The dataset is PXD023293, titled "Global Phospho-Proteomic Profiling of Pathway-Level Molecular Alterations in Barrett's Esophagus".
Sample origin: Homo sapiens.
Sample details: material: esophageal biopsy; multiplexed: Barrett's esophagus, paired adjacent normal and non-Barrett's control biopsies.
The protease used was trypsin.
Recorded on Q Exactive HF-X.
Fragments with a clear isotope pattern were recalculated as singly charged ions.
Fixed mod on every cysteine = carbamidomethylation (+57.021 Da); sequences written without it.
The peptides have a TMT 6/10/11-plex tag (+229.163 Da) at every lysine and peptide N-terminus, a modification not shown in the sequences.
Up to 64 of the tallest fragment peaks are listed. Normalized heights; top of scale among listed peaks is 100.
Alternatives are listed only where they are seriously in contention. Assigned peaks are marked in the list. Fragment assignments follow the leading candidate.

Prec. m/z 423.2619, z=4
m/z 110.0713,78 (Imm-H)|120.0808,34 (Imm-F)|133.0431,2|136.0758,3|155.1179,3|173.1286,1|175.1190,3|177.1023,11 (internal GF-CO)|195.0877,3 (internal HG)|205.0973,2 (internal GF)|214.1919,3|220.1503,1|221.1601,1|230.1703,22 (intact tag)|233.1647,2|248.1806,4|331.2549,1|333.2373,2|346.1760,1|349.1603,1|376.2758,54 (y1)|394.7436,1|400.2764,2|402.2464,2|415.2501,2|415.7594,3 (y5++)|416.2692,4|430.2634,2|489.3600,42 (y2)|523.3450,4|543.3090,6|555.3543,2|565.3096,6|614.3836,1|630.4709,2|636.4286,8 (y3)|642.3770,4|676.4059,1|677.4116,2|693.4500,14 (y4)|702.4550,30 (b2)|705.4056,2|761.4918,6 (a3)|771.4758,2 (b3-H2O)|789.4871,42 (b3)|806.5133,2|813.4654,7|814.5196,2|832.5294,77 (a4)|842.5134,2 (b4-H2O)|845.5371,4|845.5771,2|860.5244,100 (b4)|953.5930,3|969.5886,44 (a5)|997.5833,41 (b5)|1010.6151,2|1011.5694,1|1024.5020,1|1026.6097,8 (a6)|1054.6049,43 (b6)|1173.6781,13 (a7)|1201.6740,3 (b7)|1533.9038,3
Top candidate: KDSAHGFLK
Probability correct: 99%
Mods: only the fixed ones
Monoisotopic mass: 1689.0182 Da
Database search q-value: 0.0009
Termini: one end was not made by the enzyme